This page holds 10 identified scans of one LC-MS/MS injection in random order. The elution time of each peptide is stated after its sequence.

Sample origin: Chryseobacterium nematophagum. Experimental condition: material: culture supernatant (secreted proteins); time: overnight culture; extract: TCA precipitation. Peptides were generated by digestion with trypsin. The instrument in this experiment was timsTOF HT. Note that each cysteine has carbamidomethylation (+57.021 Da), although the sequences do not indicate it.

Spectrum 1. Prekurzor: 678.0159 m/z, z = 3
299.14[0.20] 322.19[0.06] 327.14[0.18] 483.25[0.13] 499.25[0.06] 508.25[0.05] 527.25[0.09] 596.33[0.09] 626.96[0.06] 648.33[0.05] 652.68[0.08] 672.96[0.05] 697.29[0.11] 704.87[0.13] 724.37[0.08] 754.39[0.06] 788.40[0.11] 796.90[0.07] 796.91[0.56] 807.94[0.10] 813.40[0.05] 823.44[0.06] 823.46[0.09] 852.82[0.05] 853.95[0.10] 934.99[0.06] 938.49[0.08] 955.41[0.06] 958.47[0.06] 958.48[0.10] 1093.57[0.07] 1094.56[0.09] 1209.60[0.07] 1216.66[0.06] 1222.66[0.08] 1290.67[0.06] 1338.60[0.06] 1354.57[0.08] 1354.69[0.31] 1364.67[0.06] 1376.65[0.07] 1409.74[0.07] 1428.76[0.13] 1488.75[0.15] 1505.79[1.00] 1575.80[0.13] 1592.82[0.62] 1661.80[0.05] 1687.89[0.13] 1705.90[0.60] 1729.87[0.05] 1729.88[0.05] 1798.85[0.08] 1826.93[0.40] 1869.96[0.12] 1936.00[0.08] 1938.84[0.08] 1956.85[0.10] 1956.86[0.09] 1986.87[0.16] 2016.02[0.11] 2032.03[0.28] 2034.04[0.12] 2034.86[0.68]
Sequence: YYLSPGEKGVDNLLNHGR (secure, 99%)
What each peak is: a(2) (299.14), b(2) (327.14), y(4) (483.25), a(4) (499.25), b(4) (527.25), y(5) (596.33), y(13)²⁺ (704.87), y(15)-NH3²⁺ (788.40), y(15)²⁺ (796.91), y(7) (823.46), y(17)²⁺ (934.99), y(8) (938.49), b(10) (1094.56), b(11) (1209.60), y(11) (1222.66), y(14)-NH3 (1488.75), y(14) (1505.79), y(15)-NH3 (1575.80), y(15) (1592.82), y(16)-H2O (1687.89), y(16) (1705.90), prec (2032.03)
Recorded at 35.9 min

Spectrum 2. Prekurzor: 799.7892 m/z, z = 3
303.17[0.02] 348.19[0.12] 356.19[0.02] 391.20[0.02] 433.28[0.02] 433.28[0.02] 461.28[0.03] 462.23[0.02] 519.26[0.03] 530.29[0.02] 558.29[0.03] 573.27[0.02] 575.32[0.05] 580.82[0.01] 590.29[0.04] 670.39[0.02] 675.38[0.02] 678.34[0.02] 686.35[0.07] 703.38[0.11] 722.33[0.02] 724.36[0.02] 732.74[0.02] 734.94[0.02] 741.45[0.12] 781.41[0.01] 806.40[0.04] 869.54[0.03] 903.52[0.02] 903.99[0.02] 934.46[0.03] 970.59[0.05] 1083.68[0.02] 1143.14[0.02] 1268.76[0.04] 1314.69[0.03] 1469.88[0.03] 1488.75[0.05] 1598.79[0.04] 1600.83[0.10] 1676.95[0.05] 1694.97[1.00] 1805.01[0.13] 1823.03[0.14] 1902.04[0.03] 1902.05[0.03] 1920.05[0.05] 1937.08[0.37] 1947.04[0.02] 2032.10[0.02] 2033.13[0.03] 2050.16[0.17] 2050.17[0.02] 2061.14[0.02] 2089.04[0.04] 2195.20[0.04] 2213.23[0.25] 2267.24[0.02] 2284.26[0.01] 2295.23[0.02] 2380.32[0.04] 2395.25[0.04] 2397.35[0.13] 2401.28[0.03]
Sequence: IAYLNQPESLNALTKPALAELK (secure, 99%)
What each peak is: b(3) (348.19), internal LNQ (356.19), a(4) (433.28), b(4) (461.28), internal YLNQ (519.26), b(5)-NH3 (558.29), b(5) (575.32), a(6) (675.38), b(6)-NH3 (686.35), b(6) (703.38), y(14)²⁺ (734.94), y(7) (741.45), y(8) (869.54), b(17)-H2O²⁺ (903.99), y(9) (970.59), y(10) (1083.68), y(12) (1268.76), y(16)-H2O (1676.95), y(16) (1694.97), y(17)-H2O (1805.01), y(17) (1823.03), b(18)-H2O (1920.05), y(18) (1937.08), y(19)-NH3 (2033.13), y(19) (2050.16), y(20)-H2O (2195.20), y(20) (2213.23), y(21)-NH3 (2267.24), y(21) (2284.26), prec (2397.35)
Recorded at 50.5 min

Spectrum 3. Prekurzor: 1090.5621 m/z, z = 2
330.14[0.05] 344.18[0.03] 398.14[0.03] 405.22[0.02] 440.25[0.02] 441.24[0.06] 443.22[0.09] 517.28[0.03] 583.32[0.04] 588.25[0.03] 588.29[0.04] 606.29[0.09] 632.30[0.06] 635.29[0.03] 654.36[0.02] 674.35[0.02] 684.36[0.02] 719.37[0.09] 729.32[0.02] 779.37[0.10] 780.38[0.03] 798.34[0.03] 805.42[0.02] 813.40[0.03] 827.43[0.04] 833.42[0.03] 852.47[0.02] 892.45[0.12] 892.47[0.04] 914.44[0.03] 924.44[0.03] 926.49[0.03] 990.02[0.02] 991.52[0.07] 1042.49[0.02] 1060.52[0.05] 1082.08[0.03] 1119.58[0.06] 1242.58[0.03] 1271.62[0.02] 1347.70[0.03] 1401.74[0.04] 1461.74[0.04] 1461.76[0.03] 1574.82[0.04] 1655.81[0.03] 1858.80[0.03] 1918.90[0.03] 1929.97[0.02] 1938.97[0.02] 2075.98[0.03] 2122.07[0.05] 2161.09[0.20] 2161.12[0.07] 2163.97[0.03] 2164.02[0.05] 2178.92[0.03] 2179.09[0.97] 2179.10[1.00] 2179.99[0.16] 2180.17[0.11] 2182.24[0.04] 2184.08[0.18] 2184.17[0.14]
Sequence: SNQLYINDIQVLFDDVQR (secure, 99%)
What each peak is: b(3) (330.14), b(4) (443.22), y(4) (517.28), b(5) (606.29), y(5) (632.30), y(11)²⁺ (674.35), b(6) (719.37), y(6) (779.37), a(7) (805.42), b(7) (833.42), y(7) (892.45), y(16)²⁺ (990.02), y(8) (991.52), y(9) (1119.58), b(11)-NH3 (1271.62), y(11) (1347.70), b(12) (1401.74), y(12) (1461.74), y(13) (1574.82)
Recorded at 62.4 min

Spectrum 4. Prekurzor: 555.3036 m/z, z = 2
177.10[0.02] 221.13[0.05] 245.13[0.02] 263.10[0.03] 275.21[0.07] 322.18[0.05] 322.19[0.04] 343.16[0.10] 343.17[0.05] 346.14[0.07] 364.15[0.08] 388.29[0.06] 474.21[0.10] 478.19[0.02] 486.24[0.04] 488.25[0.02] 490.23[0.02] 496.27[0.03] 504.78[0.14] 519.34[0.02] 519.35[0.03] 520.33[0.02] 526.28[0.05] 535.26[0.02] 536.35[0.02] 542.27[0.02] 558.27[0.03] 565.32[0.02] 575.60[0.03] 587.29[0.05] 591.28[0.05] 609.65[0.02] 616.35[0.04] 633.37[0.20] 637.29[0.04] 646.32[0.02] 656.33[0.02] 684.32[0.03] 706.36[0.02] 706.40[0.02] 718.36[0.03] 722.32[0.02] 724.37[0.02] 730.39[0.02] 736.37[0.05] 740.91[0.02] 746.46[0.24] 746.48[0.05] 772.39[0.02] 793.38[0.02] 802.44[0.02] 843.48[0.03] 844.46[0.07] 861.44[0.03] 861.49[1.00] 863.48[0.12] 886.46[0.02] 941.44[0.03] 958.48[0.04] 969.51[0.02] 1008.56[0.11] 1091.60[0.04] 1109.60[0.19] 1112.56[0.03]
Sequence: TFDINMIKK (secure, 99%)
What each peak is: a(2) (221.13), internal MI (245.13), internal FD (263.10), y(2) (275.21), b(3)-H2O (346.14), b(3) (364.15), y(3) (388.29), internal FDIN (490.23), y(8)-NH3²⁺ (496.27), y(8)²⁺ (504.78), y(4) (519.34), b(5) (591.28), y(5)-NH3 (616.35), y(5) (633.37), b(6) (722.32), y(6) (746.46), y(7)-H2O (843.48), y(7)-NH3 (844.46), y(7) (861.49), y(8) (1008.56), prec (1109.60)
Recorded at 39.7 min

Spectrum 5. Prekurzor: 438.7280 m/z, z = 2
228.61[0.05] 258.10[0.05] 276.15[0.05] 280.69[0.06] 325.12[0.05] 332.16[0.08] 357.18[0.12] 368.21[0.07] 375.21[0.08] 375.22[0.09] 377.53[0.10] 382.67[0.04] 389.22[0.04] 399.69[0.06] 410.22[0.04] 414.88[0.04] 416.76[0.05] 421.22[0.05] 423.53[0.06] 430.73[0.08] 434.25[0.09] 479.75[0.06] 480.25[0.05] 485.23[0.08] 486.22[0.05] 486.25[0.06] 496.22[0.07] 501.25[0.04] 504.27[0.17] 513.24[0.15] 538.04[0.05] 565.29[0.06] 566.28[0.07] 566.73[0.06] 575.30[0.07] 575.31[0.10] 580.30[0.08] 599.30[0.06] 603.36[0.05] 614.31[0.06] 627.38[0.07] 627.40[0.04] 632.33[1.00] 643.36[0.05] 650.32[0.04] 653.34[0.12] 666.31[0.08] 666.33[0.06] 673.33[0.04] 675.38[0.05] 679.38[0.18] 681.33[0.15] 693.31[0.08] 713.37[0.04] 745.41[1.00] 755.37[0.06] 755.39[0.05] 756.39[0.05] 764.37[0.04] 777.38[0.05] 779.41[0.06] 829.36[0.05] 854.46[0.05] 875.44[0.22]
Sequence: MLGAEVEK (secure, 99%)
What each peak is: y(2) (276.15), internal GAEV (357.18), y(3) (375.22), y(4)-H2O (486.25), y(4) (504.27), y(5) (575.30), y(6)-H2O (614.31), y(6) (632.33), y(7) (745.41)
Recorded at 24.1 min

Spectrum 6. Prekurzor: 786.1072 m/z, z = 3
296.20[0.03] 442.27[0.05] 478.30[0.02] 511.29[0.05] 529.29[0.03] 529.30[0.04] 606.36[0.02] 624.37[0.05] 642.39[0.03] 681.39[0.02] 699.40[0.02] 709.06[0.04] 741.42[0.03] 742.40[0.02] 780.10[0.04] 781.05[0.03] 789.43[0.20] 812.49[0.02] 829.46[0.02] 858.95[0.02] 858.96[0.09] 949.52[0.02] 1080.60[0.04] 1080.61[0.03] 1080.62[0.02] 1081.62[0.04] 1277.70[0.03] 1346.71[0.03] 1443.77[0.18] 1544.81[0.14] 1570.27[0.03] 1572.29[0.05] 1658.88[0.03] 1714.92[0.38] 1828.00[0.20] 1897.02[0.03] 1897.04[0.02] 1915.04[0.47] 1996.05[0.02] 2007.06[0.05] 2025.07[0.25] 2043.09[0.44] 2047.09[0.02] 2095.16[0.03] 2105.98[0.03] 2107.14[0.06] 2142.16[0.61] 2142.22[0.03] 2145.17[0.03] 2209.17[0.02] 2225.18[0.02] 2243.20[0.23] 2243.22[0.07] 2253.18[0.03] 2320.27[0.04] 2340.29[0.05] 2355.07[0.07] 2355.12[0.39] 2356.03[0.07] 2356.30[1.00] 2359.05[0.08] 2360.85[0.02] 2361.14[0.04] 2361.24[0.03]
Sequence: ITVQSIGLTPHEPLESHIEKK (secure, 99%)
What each peak is: b(3)-H2O (296.20), b(4) (442.27), b(5)-H2O (511.29), b(5) (529.29), b(6)-H2O (624.37), b(6) (642.39), b(7)-H2O (681.39), b(7) (699.40), y(6) (741.42), prec-H2O³⁺ (780.10), b(8) (812.49), y(14)²⁺ (829.46), y(9) (1080.60), y(11) (1346.71), y(12) (1443.77), y(13) (1544.81), y(15) (1714.92), y(16) (1828.00), y(17)-H2O (1897.02), y(17) (1915.04), y(18)-H2O (2025.07), y(18) (2043.09), y(19) (2142.16), y(20)-H2O (2225.18), y(20) (2243.20), prec (2356.30)
Recorded at 34.0 min

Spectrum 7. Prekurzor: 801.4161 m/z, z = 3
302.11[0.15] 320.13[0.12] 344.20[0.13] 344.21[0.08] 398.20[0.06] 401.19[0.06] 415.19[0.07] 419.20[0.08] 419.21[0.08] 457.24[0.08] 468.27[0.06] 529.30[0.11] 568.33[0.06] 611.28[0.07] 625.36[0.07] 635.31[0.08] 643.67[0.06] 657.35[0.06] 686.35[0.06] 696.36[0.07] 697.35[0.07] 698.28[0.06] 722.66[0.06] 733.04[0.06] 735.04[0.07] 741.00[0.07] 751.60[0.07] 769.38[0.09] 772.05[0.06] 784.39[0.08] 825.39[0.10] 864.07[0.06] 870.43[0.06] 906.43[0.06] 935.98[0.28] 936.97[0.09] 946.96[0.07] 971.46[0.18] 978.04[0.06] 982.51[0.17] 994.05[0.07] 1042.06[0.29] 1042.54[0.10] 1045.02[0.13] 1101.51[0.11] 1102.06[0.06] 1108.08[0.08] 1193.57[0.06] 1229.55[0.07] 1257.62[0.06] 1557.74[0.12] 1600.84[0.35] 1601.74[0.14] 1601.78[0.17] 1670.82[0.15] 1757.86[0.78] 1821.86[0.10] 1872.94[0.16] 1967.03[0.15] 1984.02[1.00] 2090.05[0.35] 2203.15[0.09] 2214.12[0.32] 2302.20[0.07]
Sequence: TSMVLLSLNTLQEFEEYKEK (secure, 99%)
What each peak is: b(3)-H2O (302.11), b(3) (320.13), internal MVL (344.20), b(4)-H2O (401.19), b(4) (419.20), y(5) (696.36), y(6) (825.39), y(14)-H2O²⁺ (870.43), y(15)²⁺ (935.98), y(17)²⁺ (1042.06), y(8) (1101.51), y(9) (1229.55), y(12) (1557.74), y(13) (1670.82), y(14) (1757.86), y(16)-NH3 (1967.03), y(16) (1984.02), y(18) (2214.12)
Recorded at 59.7 min

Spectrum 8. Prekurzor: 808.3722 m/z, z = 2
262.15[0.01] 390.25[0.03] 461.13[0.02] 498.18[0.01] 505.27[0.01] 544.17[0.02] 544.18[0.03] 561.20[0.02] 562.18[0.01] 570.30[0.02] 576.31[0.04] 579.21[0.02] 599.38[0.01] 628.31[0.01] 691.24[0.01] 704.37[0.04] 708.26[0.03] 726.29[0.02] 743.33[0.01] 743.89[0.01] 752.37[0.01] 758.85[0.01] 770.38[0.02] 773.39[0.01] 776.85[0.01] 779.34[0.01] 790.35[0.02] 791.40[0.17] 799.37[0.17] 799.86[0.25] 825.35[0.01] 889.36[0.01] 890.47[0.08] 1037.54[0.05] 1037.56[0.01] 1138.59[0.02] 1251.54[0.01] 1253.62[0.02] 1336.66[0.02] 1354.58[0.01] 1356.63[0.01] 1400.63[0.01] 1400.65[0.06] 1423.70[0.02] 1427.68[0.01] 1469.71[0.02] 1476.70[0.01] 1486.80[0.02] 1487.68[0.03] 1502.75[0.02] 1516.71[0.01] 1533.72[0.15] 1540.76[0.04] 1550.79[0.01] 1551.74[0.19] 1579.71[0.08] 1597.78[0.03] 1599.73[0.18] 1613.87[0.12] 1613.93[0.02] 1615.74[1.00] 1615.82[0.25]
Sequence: QSM[Oxidation]DTFVSQADKSR (secure, 99%)
What each peak is: y(2) (262.15), y(3) (390.25), b(4)-NH3 (461.13), y(4) (505.27), b(5)-H2O (561.20), b(5)-NH3 (562.18), y(5) (576.31), b(5) (579.21), y(6) (704.37), b(6)-H2O (708.26), b(6) (726.29), y(7)-H2O (773.39), y(7) (791.40), prec-H2O²⁺ (799.37), prec-NH3²⁺ (799.86), b(7) (825.35), y(8) (890.47), y(9) (1037.54), y(10) (1138.59), y(11) (1253.62), y(12)-CH4SO (1336.66), b(12) (1354.58), y(12) (1400.65), y(13) (1487.68), prec (1615.74)
Recorded at 21.9 min

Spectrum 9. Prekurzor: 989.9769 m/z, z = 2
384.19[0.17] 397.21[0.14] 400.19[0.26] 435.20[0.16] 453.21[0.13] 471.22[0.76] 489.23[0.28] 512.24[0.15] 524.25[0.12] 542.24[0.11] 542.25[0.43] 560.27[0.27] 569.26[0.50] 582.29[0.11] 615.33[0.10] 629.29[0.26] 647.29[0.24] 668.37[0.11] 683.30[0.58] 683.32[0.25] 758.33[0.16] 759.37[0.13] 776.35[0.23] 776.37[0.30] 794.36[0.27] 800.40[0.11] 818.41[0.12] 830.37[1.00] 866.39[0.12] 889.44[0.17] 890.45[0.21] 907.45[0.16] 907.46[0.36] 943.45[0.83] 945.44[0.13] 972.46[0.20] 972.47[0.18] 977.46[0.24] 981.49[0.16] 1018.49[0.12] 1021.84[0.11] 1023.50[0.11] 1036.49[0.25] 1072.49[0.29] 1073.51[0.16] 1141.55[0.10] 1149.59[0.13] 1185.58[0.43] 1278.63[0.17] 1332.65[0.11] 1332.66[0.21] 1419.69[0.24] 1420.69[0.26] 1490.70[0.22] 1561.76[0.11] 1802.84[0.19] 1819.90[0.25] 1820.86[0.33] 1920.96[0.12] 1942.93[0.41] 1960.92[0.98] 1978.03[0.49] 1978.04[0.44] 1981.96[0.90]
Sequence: GTTGTAASFLELFNGDYSK (secure, 99%)
What each peak is: y(3) (397.21), b(5)-H2O (400.19), b(6)-H2O (471.22), b(6) (489.23), y(4) (512.24), b(7)-H2O (542.25), b(7) (560.27), y(5) (569.26), b(8)-H2O (629.29), b(8) (647.29), y(6) (683.30), b(9)-H2O (776.37), b(9) (794.36), y(7) (830.37), b(10)-H2O (889.44), b(10) (907.45), y(8) (943.45), b(11)-H2O (1018.49), b(11) (1036.49), y(9) (1072.49), b(12) (1149.59), y(10) (1185.58), b(13)-H2O (1278.63), y(11) (1332.65), y(12) (1419.69), y(12) isotope (1420.69), y(13) (1490.70), y(14) (1561.76), y(17)-H2O (1802.84), y(17) (1820.86)
Recorded at 58.8 min

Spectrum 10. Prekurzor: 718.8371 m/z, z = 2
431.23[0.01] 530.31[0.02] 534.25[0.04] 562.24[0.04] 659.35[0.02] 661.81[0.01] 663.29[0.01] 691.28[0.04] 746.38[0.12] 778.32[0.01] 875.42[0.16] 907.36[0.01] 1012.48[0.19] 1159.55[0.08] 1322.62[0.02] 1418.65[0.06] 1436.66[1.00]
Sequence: GGYFHESEVQGAR (secure, 99%)
What each peak is: y(4) (431.23), y(5) (530.31), a(5) (534.25), b(5) (562.24), y(6) (659.35), y(11)²⁺ (661.81), a(6) (663.29), b(6) (691.28), y(7) (746.38), b(7) (778.32), y(8) (875.42), b(8) (907.36), y(9) (1012.48), y(10) (1159.55), y(11) (1322.62), prec (1436.66)
Recorded at 23.2 min